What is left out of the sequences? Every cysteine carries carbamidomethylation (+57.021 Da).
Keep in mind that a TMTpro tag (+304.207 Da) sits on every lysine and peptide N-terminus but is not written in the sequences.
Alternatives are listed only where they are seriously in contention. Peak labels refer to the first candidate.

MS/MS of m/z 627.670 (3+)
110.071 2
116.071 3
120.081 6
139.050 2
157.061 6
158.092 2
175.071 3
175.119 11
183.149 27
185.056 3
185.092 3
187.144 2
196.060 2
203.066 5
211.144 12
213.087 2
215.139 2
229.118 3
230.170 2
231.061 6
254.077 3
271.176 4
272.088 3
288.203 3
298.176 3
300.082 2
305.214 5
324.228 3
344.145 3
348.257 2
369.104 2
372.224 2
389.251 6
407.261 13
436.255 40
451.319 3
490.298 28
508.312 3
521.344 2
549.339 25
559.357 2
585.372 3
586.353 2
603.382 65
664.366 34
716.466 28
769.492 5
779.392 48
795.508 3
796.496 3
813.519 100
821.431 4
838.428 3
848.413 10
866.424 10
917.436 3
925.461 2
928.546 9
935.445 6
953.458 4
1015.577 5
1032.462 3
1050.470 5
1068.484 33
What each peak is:
ion	m/z
y1	175.119
y2	288.203
y3	389.251
y4	490.298
y5	603.382
y6	716.466
y7	813.519
y7++	407.261
y8	928.546
y9	1015.577
b1	436.255
b2	549.339
b3	664.366
b4	779.392
b5	866.424
b6	953.458
b7	1068.484
y1-NH3	158.092
y2-NH3	271.176
y3-NH3	372.224
y5-H2O	585.372
y5-NH3	586.353
y7-H2O	795.508
y7-NH3	796.496
b5-H2O	848.413
b6-H2O	935.445
b7-H2O	1050.470
a2	521.344
a5	838.428
a6	925.461
SS-H2O internal	157.061
SS internal	175.071
PI-CO internal	183.149
DS-H2O internal	185.056
DP-CO internal	185.092
LT-CO internal	187.144
DS internal	203.066
PI internal	211.144
DP internal	213.087
LT internal	215.139
LD internal	229.118
DD internal	231.061
PIL internal	324.228
LDD internal	344.145
intact tag	305.214
Peptide call: MLDDSSDPILTTIR
Estimated confidence: firm, 99%
Mods: only the fixed ones
Elemental formula: C74[13C]7H138N18[15N]2O28S
Share of listed intensity explained: 92%
Bond coverage: 13 of 13
Species: Rattus norvegicus
Specificity: one end was not made by the enzyme

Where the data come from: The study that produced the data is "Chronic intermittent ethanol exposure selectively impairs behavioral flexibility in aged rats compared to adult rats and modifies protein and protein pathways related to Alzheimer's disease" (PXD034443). Derived from Rattus norvegicus. Conditions of this sample: material: hippocampus; time: young adult (8 weeks old at start); tmt mix: ethanol gavage and water gavage rats; fraction: 21. Digestion was done with trypsin. Mass spectrometer: Q Exactive HF.